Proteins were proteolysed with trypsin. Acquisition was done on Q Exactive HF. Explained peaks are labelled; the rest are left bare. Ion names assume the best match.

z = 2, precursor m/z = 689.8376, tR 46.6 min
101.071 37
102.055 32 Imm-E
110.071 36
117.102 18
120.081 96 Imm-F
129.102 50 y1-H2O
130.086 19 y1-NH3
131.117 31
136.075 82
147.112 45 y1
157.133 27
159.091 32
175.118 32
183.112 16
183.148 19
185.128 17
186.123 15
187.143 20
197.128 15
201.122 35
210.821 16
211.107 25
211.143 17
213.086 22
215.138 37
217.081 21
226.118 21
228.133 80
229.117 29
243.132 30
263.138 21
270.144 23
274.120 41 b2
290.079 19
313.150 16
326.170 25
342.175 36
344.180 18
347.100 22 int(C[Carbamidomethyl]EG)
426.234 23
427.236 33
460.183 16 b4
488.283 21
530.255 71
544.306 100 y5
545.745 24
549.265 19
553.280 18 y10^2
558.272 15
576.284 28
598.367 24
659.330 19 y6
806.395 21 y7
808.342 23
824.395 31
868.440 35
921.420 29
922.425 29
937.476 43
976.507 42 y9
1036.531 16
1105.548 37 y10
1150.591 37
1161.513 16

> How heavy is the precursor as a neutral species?
Take the m/z, subtract 1.00728, multiply what remains by 2, and you get 1377.661 Da.

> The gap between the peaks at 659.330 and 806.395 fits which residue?
Taking the difference yields 147.065, in agreement with phenylalanine (F), residue mass 147.068.

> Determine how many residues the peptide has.
12 residues long.

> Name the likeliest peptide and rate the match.
IC[Carbamidomethyl]EGLFDPSNVK
Conf.: 99%